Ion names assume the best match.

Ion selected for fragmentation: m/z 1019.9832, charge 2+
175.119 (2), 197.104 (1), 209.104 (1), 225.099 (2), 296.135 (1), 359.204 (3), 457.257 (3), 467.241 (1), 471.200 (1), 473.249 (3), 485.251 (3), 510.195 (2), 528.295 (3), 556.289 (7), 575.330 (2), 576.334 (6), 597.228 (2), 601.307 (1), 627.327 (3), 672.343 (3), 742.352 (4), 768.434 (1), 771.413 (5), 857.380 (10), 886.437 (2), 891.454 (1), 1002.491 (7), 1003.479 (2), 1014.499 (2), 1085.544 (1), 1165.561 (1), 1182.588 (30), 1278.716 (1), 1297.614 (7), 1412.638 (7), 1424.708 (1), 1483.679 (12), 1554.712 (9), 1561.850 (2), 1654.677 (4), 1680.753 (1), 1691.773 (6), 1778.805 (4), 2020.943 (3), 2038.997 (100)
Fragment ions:
- y11, 1182.588
- y14, 1483.679
- b8, 857.380
- y15, 1554.712
- y12, 1297.614
- y13, 1412.638
- b5, 556.289
- y16, 1691.773
- y7, 771.413
- y17, 1778.805
- b7, 742.352
- y3, 359.204
- b4, 485.251
- a5, 528.295
- b6, 627.327
- a4, 457.257
- y4, 473.249
- y6, 672.343
- y8, 886.437
- int. SH, 225.099
- y1, 175.119
- y9, 1014.499
- int. SH-CO, 197.104
- int. HA, 209.104
- y5, 601.307
- int. SHA, 296.135
- b4-H2O, 467.241
- y10, 1085.544
- y11-NH3, 1165.561
- b16, 1680.753
Leading candidate: LFSHAADDPAQDVAQNPSR, 99%
Matched intensity: 50%
Source protein: Indole-3-glycerol phosphate synthase (SRIMR7_08615, A0ABY3YXV2)
Order not fixed by the main ion series: L1-F2, P17-S18

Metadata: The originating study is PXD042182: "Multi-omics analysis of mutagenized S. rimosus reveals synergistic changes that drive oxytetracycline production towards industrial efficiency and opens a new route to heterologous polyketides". Material from Streptomyces rimosus subsp. rimosus was analysed. Sample conditions: material: cells. Digestion was done with trypsin. Analysis was carried out on Q Exactive HF. Note that fragments of known charge are reported as if singly charged.